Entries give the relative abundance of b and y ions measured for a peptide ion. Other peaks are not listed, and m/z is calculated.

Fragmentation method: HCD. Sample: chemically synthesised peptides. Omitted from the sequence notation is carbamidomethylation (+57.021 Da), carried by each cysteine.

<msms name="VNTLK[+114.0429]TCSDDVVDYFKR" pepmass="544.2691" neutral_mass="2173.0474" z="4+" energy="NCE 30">
<peaks>
  <Peak Mz="175.1190" i="22" ann="y1"/>
  <Peak Mz="214.1186" i="50" ann="b2"/>
  <Peak Mz="303.2139" i="8" ann="y2"/>
  <Peak Mz="307.1765" i="18" ann="y4(2+)"/>
  <Peak Mz="315.1663" i="21" ann="b3"/>
  <Peak Mz="364.6899" i="16" ann="y5(2+)"/>
  <Peak Mz="414.2242" i="36" ann="y6(2+)"/>
  <Peak Mz="428.2504" i="5" ann="b4"/>
  <Peak Mz="450.2823" i="19" ann="y3"/>
  <Peak Mz="463.7584" i="25" ann="y7(2+)"/>
  <Peak Mz="468.5468" i="9" ann="y11(3+)"/>
  <Peak Mz="502.2294" i="7" ann="y12(3+)"/>
  <Peak Mz="521.2719" i="22" ann="y8(2+)"/>
  <Peak Mz="578.7853" i="33" ann="y9(2+)"/>
  <Peak Mz="582.9420" i="37" ann="y13(3+)"/>
  <Peak Mz="613.3456" i="41" ann="y4"/>
  <Peak Mz="620.6367" i="20" ann="y14(3+)"/>
  <Peak Mz="622.3013" i="57" ann="y10(2+)"/>
  <Peak Mz="654.3193" i="27" ann="y15(3+)"/>
  <Peak Mz="670.3882" i="7" ann="b5"/>
  <Peak Mz="692.3336" i="9" ann="y16(3+)"/>
  <Peak Mz="702.3167" i="56" ann="y11(2+)"/>
  <Peak Mz="728.3726" i="100" ann="y5"/>
  <Peak Mz="752.8405" i="69" ann="y12(2+)"/>
  <Peak Mz="771.4359" i="9" ann="b6"/>
  <Peak Mz="827.4410" i="86" ann="y6"/>
  <Peak Mz="873.9094" i="47" ann="y13(2+)"/>
  <Peak Mz="926.5094" i="16" ann="y7"/>
  <Peak Mz="930.4515" i="13" ann="y14(2+)"/>
  <Peak Mz="1041.5364" i="9" ann="y8"/>
  <Peak Mz="1156.5634" i="7" ann="y9"/>
  <Peak Mz="1243.5953" i="11" ann="y10"/>
</peaks>
</msms>

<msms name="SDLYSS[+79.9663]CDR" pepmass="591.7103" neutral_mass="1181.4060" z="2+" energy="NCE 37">
<peaks>
  <Peak Mz="175.1190" i="90" ann="y1"/>
  <Peak Mz="203.0663" i="100" ann="b2"/>
  <Peak Mz="290.1459" i="16" ann="y2"/>
  <Peak Mz="316.1503" i="56" ann="b3"/>
  <Peak Mz="434.1388" i="8" ann="y6(2+)"/>
  <Peak Mz="450.1765" i="28" ann="y3"/>
  <Peak Mz="617.1749" i="11" ann="y4"/>
  <Peak Mz="704.2069" i="7" ann="y5"/>
  <Peak Mz="867.2703" i="18" ann="y6"/>
</peaks>
</msms>

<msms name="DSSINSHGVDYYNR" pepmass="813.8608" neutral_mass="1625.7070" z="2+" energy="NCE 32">
<peaks>
  <Peak Mz="175.1190" i="13" ann="y1"/>
  <Peak Mz="290.0983" i="18" ann="b3"/>
  <Peak Mz="512.2358" i="31" ann="y8(2+)"/>
  <Peak Mz="612.7733" i="28" ann="y10(2+)"/>
  <Peak Mz="615.2885" i="71" ann="y4"/>
  <Peak Mz="669.3153" i="18" ann="y11(2+)"/>
  <Peak Mz="712.8313" i="13" ann="y12(2+)"/>
  <Peak Mz="730.3155" i="25" ann="y5"/>
  <Peak Mz="756.3473" i="18" ann="y13(2+)"/>
  <Peak Mz="886.4053" i="100" ann="y7"/>
  <Peak Mz="1012.4330" i="15" ann="b10"/>
  <Peak Mz="1023.4643" i="42" ann="y8"/>
  <Peak Mz="1110.4963" i="29" ann="y9"/>
  <Peak Mz="1224.5392" i="53" ann="y10"/>
</peaks>
</msms>

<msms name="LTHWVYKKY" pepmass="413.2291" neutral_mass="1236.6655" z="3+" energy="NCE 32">
<peaks>
  <Peak Mz="182.0812" i="19" ann="y1"/>
  <Peak Mz="215.1390" i="9" ann="b2"/>
  <Peak Mz="269.6423" i="2" ann="b4(2+)"/>
  <Peak Mz="301.1708" i="4" ann="y4(2+)"/>
  <Peak Mz="310.1761" i="100" ann="y2"/>
  <Peak Mz="350.7050" i="1" ann="y5(2+)"/>
  <Peak Mz="352.1979" i="25" ann="b3"/>
  <Peak Mz="438.2711" i="42" ann="y3"/>
  <Peak Mz="443.7447" i="5" ann="y6(2+)"/>
  <Peak Mz="512.2742" i="48" ann="y7(2+)"/>
  <Peak Mz="528.8031" i="1" ann="b8(2+)"/>
  <Peak Mz="538.2772" i="8" ann="b4"/>
  <Peak Mz="562.7980" i="36" ann="y8(2+)"/>
  <Peak Mz="601.3344" i="31" ann="y4"/>
  <Peak Mz="637.3456" i="4" ann="b5"/>
  <Peak Mz="700.4028" i="20" ann="y5"/>
  <Peak Mz="886.4822" i="38" ann="y6"/>
</peaks>
</msms>

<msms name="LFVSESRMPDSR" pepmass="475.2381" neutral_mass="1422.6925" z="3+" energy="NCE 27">
<peaks>
  <Peak Mz="175.1190" i="1" ann="y1"/>
  <Peak Mz="261.1598" i="17" ann="b2"/>
  <Peak Mz="262.1510" i="35" ann="y2"/>
  <Peak Mz="424.7058" i="5" ann="y7(2+)"/>
  <Peak Mz="474.2307" i="1" ann="y4"/>
  <Peak Mz="489.2271" i="3" ann="y8(2+)"/>
  <Peak Mz="532.7431" i="31" ann="y9(2+)"/>
  <Peak Mz="582.2773" i="100" ann="y10(2+)"/>
  <Peak Mz="655.8115" i="35" ann="y11(2+)"/>
</peaks>
</msms>

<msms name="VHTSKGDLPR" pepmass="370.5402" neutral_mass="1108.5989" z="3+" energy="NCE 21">
<peaks>
  <Peak Mz="175.1190" i="2" ann="y1"/>
  <Peak Mz="237.1346" i="32" ann="b2"/>
  <Peak Mz="272.1717" i="11" ann="y2"/>
  <Peak Mz="277.1583" i="2" ann="b5(2+)"/>
  <Peak Mz="279.1557" i="1" ann="y5(2+)"/>
  <Peak Mz="305.6690" i="1" ann="b6(2+)"/>
  <Peak Mz="338.1823" i="13" ann="b3"/>
  <Peak Mz="343.2032" i="9" ann="y6(2+)"/>
  <Peak Mz="363.1825" i="7" ann="b7(2+)"/>
  <Peak Mz="385.2558" i="14" ann="y3"/>
  <Peak Mz="386.7192" i="8" ann="y7(2+)"/>
  <Peak Mz="419.7245" i="2" ann="b8(2+)"/>
  <Peak Mz="437.2431" i="100" ann="y8(2+)"/>
  <Peak Mz="500.2827" i="5" ann="y4"/>
  <Peak Mz="505.7725" i="28" ann="y9(2+)"/>
  <Peak Mz="557.3042" i="18" ann="y5"/>
  <Peak Mz="685.3992" i="2" ann="y6"/>
  <Peak Mz="772.4312" i="2" ann="y7"/>
</peaks>
</msms>

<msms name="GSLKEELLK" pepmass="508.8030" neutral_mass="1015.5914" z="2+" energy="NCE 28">
<peaks>
  <Peak Mz="145.0608" i="10" ann="b2"/>
  <Peak Mz="147.1128" i="100" ann="y1"/>
  <Peak Mz="258.1448" i="4" ann="b3"/>
  <Peak Mz="260.1969" i="35" ann="y2"/>
  <Peak Mz="373.2809" i="16" ann="y3"/>
  <Peak Mz="379.2082" i="2" ann="b7(2+)"/>
  <Peak Mz="380.2342" i="28" ann="y6(2+)"/>
  <Peak Mz="386.2398" i="6" ann="b4"/>
  <Peak Mz="436.7762" i="56" ann="y7(2+)"/>
  <Peak Mz="480.2922" i="33" ann="y8(2+)"/>
  <Peak Mz="502.3235" i="16" ann="y4"/>
  <Peak Mz="515.2824" i="12" ann="b5"/>
  <Peak Mz="631.3661" i="88" ann="y5"/>
  <Peak Mz="644.3250" i="35" ann="b6"/>
  <Peak Mz="757.4091" i="83" ann="b7"/>
  <Peak Mz="759.4611" i="94" ann="y6"/>
  <Peak Mz="870.4931" i="54" ann="b8"/>
  <Peak Mz="872.5452" i="22" ann="y7"/>
</peaks>
</msms>